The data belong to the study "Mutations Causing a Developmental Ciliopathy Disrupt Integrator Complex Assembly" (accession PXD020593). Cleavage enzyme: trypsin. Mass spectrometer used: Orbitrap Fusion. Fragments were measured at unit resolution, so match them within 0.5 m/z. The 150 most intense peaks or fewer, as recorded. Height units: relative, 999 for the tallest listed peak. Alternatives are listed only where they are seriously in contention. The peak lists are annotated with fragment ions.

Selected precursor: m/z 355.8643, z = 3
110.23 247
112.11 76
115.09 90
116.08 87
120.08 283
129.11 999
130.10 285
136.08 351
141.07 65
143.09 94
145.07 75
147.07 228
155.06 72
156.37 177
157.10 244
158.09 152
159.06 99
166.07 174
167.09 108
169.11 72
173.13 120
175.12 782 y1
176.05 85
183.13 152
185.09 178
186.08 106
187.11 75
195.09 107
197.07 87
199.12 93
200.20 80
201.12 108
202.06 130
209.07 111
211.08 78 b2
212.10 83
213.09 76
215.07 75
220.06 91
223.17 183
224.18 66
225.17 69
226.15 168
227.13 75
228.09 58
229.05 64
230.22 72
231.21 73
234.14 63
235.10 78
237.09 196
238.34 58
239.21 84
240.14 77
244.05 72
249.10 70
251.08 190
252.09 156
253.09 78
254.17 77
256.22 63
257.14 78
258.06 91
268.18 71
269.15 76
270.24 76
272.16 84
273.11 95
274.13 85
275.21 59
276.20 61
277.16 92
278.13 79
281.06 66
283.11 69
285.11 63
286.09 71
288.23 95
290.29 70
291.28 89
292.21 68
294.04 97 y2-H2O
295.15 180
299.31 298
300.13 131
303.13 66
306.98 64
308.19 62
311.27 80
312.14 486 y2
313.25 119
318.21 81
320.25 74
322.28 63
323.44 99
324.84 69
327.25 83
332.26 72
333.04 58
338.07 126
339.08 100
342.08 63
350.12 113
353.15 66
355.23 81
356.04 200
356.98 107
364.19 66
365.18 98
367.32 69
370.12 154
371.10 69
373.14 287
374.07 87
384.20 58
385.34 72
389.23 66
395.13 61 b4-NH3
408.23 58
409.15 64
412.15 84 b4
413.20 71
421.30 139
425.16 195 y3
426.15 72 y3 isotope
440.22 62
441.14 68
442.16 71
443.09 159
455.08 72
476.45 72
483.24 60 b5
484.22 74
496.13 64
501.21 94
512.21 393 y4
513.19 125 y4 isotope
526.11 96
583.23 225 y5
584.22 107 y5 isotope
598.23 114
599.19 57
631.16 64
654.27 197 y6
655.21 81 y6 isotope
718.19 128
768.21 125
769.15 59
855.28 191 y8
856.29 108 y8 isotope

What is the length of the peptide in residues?
10 residues.

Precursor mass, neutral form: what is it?
1064.571 Da [(m/z − 1.00728) × 3].

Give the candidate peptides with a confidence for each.
LPSNAASIHR [secure, 99%]